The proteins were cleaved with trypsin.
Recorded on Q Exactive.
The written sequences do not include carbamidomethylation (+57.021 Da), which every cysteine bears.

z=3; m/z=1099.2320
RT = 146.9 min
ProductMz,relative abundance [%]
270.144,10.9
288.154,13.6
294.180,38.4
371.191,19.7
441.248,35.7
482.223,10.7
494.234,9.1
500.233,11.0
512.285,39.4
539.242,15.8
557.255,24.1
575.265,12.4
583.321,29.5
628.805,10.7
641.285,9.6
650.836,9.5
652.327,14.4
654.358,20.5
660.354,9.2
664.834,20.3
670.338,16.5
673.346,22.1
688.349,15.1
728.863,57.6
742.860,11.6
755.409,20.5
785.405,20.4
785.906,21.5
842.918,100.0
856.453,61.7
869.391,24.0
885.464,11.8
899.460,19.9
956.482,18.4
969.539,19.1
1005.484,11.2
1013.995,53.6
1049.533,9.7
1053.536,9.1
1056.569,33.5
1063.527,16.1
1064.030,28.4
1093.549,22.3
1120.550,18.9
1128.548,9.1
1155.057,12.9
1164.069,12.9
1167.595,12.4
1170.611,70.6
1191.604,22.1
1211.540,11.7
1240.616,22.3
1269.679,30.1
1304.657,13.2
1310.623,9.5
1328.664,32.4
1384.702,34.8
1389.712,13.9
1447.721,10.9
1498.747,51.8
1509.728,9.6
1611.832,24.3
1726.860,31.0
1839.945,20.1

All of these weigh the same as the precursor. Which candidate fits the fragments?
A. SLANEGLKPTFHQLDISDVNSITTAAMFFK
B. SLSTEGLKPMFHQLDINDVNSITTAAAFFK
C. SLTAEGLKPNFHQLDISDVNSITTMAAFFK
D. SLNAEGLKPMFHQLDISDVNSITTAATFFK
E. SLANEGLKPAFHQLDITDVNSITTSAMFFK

B, namely SLSTEGLKPMFHQLDINDVNSITTAAAFFK. Matched fragment ions of the b and y series: 2 for A, 34 for B, 4 for C, 3 for D and 3 for E.

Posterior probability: 99%
Labelled peaks: {"294.180": "y2", "441.248": "y3", "512.285": "y4", "583.321": "y5", "654.358": "y6", "755.409": "y7", "856.453": "y8", "969.539": "y9", "1056.569": "y10", "1170.611": "y11", "1269.679": "y12", "1384.702": "y13", "1498.747": "y14", "1611.832": "y15", "1726.860": "y16", "1839.945": "y17", "1240.616": "y22(2+)", "1304.657": "y23(2+)", "1389.712": "y25(2+)", "288.154": "b3", "575.265": "b6", "688.349": "b7", "1191.604": "b11", "1328.664": "b12", "664.834": "b12(2+)", "728.863": "b13(2+)", "785.405": "b14(2+)", "842.918": "b15(2+)", "899.460": "b16(2+)", "956.482": "b17(2+)", "1013.995": "b18(2+)", "1063.527": "b19(2+)", "1120.550": "b20(2+)", "1164.069": "b21(2+)", "270.144": "b3-H2O", "371.191": "b4-H2O", "500.233": "b5-H2O", "557.255": "b6-H2O", "670.338": "b7-H2O", "1005.484": "b18-NH3(2+)", "1155.057": "b21-H2O(2+)", "660.354": "a7", "1093.549": "prec-NH3(3+)", "494.234": "int(HQLD)", "641.285": "int(PMFHQ)", "785.906": "b14(2+) M+1", "1064.030": "b19(2+) M+1"}